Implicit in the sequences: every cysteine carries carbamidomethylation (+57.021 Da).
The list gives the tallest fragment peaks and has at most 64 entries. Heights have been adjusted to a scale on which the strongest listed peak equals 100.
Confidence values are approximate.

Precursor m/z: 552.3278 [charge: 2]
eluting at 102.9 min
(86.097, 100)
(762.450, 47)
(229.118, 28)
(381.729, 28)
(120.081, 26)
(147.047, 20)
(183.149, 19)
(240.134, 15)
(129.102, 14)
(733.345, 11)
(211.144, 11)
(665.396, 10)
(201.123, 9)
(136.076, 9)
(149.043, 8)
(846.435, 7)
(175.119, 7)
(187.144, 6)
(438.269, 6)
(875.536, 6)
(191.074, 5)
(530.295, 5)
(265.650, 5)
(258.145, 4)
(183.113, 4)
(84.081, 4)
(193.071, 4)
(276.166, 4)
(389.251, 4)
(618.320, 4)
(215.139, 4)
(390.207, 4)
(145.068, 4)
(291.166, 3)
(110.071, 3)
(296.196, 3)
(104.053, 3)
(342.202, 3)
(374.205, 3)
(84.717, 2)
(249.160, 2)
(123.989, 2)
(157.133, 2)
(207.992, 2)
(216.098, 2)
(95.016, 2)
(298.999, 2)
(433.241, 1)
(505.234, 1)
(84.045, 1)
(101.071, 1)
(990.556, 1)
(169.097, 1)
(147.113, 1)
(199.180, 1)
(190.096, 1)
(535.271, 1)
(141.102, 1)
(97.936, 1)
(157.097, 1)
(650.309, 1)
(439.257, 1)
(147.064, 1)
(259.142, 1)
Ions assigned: 175.119 is y1 +R, 276.166 is y2 +T, 389.251 is y3 +I, 665.396 is y5 +IY, 762.450 is y6 +P, 381.729 is y6^2+, 875.536 is y7 +L, 438.269 is y7^2+, 990.556 is y8 +D, 229.118 is b2 +LD, 342.202 is b3 +L, 439.257 is b4 +P, 259.142 is y2-NH3, 201.123 is a2, 183.149 is internal-LP-CO, 187.144 is internal-IT-CO, 211.144 is internal-LP, 215.139 is internal-IT, 374.205 is internal-PIY, 86.097 is Imm-L/I, 136.076 is Imm-Y
Call: LDLPIYITR
Probability: 99%
Modifications: none | Formula: C52H86N12O14 | Precursor mass error: +2.2 ppm | Matched intensity: 62% | Bond coverage: 7 of 8 | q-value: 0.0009 | Protein match: Coatomer subunit alpha (NEMVEDRAFT_v1g187173, A7S9A4) | Measured neutral mass: 1102.641 Da | Order taken from the database: I5-Y6

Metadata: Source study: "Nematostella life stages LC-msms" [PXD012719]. The biological material was derived from Nematostella vectensis. Protein digestion was performed with trypsin. Instrument used: Q Exactive. Fragmentation used: HCD.